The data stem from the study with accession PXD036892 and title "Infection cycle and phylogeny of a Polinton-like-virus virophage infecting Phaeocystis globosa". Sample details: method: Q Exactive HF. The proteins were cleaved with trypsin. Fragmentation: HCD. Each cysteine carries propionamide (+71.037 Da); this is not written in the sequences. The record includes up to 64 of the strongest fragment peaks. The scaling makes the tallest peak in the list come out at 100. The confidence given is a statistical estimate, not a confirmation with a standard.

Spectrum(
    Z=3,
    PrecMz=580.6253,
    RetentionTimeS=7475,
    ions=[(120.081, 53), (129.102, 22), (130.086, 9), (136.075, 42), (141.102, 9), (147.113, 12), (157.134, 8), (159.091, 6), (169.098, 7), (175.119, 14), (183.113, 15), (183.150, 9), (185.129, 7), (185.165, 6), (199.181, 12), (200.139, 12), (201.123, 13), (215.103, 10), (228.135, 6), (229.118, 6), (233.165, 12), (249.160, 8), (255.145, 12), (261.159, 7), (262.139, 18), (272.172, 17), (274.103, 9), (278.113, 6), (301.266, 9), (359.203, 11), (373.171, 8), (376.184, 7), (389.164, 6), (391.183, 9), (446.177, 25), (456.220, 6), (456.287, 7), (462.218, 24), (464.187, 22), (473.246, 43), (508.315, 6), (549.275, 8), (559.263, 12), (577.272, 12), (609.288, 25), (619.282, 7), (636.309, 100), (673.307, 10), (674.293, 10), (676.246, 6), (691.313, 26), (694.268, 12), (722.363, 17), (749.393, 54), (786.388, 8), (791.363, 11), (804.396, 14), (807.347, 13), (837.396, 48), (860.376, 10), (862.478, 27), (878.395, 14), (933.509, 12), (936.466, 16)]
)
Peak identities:
- 175.119: y1 +R
- 272.172: y2 +P
- 359.203: y3 +S
- 473.246: y4 +N
- 636.309: y5 +Y
- 749.393: y6 +L
- 862.478: y7 +L
- 933.509: y8 +A
- 274.103: b3 +TGD
- 694.268: b7
- 807.347: b8 +L
- 878.395: b9 +A
- 255.145: y2-NH3
- 456.220: y4-NH3
- 619.282: y5-NH3
- 860.376: b9-H2O
- 157.134: internal LA-CO
- 185.129: internal LA
- 278.113: internal YN
- 120.081: imm F
- 136.075: imm Y
Candidate: TGDSFGELALLYNSPR
Confidence: high, 99%
Chemical formula: C77H118N20O26
Precursor mass error: +0.8 ppm
Matched intensity: 47%
Bond coverage: 10 of 15
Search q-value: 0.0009
Precursor neutral mass: 1738.854 Da
Order not shown by the fragments: T1-D3, S4-E7